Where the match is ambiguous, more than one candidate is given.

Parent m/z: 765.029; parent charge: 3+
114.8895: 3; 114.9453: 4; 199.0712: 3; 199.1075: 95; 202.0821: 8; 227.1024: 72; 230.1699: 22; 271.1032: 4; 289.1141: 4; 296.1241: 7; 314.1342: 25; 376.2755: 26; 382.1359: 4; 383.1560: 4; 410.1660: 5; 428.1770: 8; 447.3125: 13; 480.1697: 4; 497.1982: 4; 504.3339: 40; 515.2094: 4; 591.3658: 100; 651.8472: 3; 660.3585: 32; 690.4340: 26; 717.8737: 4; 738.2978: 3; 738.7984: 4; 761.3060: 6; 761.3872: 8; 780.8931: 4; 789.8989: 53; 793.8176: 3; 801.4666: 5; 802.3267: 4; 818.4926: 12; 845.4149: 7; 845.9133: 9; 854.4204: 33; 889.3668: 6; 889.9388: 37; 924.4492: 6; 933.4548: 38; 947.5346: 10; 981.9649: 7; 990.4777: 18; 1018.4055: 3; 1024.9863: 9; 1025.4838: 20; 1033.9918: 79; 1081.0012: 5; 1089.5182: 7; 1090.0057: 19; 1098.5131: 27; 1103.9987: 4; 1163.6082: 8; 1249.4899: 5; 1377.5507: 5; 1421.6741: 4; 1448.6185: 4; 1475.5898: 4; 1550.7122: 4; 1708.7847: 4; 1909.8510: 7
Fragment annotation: [(376.2755, "y1 +K[+229.1629]"), (447.3125, "y2 +A"), (504.3339, "y3 +G"), (591.3658, "y4 +S"), (690.4340, "y5 +V"), (818.4926, "y6 +Q"), (947.5346, "y7 +E"), (1163.6082, "y9 +SE"), (660.3585, "y10++ +R"), (717.8737, "y11++ +D"), (761.3872, "y12++ +S"), (789.8989, "y13++ +G"), (854.4204, "y14++ +E"), (889.9388, "y15++ +A"), (933.4548, "y16++ +S"), (990.4777, "y17++ +N"), (1033.9918, "y18++ +S"), (1098.5131, "y19++ +E"), (227.1024, "b2 +PE"), (314.1342, "b3 +S"), (428.1770, "b4 +N"), (515.2094, "b5 +S"), (1475.5898, "b14"), (738.2978, "b14++"), (802.3267, "b15++ +Q"), (801.4666, "y6-NH3"), (651.8472, "y10-NH3++"), (780.8931, "y13-H2O++"), (845.4149, "y14-H2O++"), (845.9133, "y14-NH3++"), (924.4492, "y16-H2O++"), (981.9649, "y17-NH3++"), (1024.9863, "y18-H2O++"), (1025.4838, "y18-NH3++"), (1089.5182, "y19-H2O++"), (1090.0057, "y19-NH3++"), (296.1241, "b3-H2O"), (410.1660, "b4-H2O"), (497.1982, "b5-H2O"), (793.8176, "b15-NH3++"), (199.1075, "a2"), (202.0821, "internal SN"), (271.1032, "internal SNS-H2O"), (289.1141, "internal SNS"), (230.1699, "tag ion"), (738.7984, "b14++ M+1")]
Possible peptides:
  PESNSAEGSDRSEEQVSGAK[+229.1629], 99%
Elemental formula: C88[13C]4H150N27[15N]O40
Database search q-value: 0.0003
Neutral mass: 2292.065 Da

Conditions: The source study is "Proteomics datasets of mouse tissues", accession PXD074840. In terms of species, the sample is from Mus musculus. Conditions of this sample: strain: C57BL/6N; sex: male and female mixed in TMT set. The protease here was trypsin. Setup: Orbitrap Exploris 240, HCD.